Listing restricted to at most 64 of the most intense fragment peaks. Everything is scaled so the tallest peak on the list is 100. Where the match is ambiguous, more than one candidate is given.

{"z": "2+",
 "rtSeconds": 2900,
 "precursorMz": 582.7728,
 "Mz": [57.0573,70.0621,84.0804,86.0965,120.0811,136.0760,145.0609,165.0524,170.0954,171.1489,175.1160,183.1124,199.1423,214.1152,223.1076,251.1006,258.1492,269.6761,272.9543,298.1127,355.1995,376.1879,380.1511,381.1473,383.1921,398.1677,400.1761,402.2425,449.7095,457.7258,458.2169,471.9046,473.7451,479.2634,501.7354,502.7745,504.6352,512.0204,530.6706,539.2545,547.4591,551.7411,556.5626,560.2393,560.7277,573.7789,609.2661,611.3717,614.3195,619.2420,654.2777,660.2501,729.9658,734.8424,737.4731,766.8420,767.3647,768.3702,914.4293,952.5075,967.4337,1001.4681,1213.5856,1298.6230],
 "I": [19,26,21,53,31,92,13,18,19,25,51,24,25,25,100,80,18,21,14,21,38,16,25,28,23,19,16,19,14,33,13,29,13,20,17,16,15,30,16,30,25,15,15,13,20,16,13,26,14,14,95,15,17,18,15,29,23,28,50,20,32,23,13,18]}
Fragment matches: 175.1160: y1; 539.2545: y4; 654.2777: y5; 767.3647: y6; 914.4293: y7; 457.7258: y7++; 1001.4681: y8; 251.1006: b2; 398.1677: b3; 380.1511: b3-H2O; 223.1076: a2; 86.0965: immonium L/I; 120.0811: immonium F; 136.0760: immonium Y
Rank 1: YSFLDNYSR
How sure: secure
Modifications: none
Molecular formula: C53H73N13O17
Error: +5.4 ppm
Matched intensity: 42%
Bonds covered: 6 of 8
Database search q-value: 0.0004

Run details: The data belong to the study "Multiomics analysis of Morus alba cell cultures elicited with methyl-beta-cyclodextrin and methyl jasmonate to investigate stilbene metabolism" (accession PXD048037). The sample under study is from Morus alba. Digestion was done with trypsin. Precursors were fragmented using CID; instrument: 6550 iFunnel Q-TOF LC/MS.